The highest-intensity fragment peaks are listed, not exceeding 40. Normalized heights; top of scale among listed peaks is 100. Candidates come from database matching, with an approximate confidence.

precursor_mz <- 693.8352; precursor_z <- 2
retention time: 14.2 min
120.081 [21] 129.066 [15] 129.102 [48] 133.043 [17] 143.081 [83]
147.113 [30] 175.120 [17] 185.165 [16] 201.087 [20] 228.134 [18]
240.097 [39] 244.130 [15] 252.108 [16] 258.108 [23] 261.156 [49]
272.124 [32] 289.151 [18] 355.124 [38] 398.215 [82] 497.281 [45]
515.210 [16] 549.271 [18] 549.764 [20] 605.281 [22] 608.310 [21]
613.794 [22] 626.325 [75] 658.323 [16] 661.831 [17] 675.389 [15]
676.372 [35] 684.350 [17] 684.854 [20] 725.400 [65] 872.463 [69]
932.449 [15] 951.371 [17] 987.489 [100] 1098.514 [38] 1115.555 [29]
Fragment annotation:
- y1 +K, 147.11
- y2 +N, 261.16
- y3 +H, 398.22
- y4 +V, 497.28
- y5 +E, 626.33
- y6 +V, 725.40
- y7 +F, 872.46
- y8 +D, 987.49
- y9 +Q, 1115.56
- y11^2 +AE, 658.32
- b2 +AA, 143.08
- b3 +E, 272.12
- b5 +QD, 515.21
- y1-H2O, 129.10
- y5-H2O, 608.31
- y9-NH3, 1098.51
- y9-H2O^2, 549.27
- y9-NH3^2, 549.76
- y10-H2O^2, 613.79
- a3, 244.13
- internal AE, 201.09
- internal EQ-H2O, 240.10
- internal HN, 252.11
- internal EQ, 258.11
- immonium F, 120.08
Proposed peptide: AAEQDFVEVHNK, 99%
Modified residues: none
Theoretical neutral mass: 1385.6575 Da
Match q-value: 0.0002

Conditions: Digested with trypsin. Fragment ions were generated by HCD.